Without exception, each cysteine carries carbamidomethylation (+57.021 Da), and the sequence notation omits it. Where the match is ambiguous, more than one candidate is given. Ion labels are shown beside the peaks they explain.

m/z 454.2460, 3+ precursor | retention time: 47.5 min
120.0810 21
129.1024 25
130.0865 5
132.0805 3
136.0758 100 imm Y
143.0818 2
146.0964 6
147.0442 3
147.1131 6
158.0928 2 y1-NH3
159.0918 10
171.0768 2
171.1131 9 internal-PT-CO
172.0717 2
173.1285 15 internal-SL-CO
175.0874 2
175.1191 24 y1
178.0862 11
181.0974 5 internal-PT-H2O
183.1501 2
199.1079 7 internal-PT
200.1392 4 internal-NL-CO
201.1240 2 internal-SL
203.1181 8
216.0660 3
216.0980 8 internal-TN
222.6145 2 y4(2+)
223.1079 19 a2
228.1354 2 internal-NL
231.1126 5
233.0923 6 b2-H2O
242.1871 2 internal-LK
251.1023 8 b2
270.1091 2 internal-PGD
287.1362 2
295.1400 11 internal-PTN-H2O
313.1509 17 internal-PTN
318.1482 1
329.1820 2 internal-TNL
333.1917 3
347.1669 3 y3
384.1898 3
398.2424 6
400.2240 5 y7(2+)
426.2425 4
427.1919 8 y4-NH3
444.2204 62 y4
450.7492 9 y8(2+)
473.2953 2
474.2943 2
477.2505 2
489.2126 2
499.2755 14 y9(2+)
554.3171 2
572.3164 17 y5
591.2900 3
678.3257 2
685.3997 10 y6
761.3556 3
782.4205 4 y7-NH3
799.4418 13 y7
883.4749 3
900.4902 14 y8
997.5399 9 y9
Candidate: YSLPTNLKPGDR - high
Chemical formula: C60H97N17O19
Error: +1.1 ppm
Backbone bonds with an ion: 9 of 11
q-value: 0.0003
Source protein: ornithine decarboxylase (TDE_1109, Q73NP3)
Location: 348-359
Species: Treponema denticola

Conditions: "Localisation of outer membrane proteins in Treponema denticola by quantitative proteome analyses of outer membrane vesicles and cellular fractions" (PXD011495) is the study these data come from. Sample origin: Treponema denticola ATCC 35405. Experimental condition: strain: ATCC 35405. The peptides result from digestion with trypsin. The measurements used Q Exactive as the mass spectrometer and HCD for fragmentation.